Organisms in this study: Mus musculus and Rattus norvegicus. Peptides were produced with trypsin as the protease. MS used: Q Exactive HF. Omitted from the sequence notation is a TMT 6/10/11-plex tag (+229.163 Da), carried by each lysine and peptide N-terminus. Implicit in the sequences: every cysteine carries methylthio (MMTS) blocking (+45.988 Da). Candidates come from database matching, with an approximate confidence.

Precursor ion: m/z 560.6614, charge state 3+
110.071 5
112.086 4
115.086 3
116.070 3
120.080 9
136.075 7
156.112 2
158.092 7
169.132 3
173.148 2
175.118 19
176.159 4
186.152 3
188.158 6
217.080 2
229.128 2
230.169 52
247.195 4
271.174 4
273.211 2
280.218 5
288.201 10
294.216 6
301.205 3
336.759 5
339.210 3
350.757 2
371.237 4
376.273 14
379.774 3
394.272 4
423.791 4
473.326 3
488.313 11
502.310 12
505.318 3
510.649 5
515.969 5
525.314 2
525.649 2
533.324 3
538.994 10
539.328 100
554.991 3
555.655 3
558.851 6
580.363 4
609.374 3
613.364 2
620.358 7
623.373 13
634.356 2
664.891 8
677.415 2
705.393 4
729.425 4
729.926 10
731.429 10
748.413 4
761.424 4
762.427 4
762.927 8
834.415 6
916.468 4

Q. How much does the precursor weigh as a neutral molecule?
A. Result 1678.962 Da; calc: (m/z − 1.00728) × 3.

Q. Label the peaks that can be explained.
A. Imm-R-NH3 (112.086), y1-NH3 (158.092), y1 (175.118), whole tag (230.169), y2-NH3 (271.174), y2 (288.201), b1++ (294.216), b2++ (350.757), y3-CH4SO (371.237), b3++ (394.272), b5++ (502.310), prec-CH4SO+++ (539.328), b6++ (558.851), y5-CH4SO (613.364), b7++ (623.373), y8-CH4SO (916.468)

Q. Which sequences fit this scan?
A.
1. KISSELEM[Oxidation]LR, probability 99%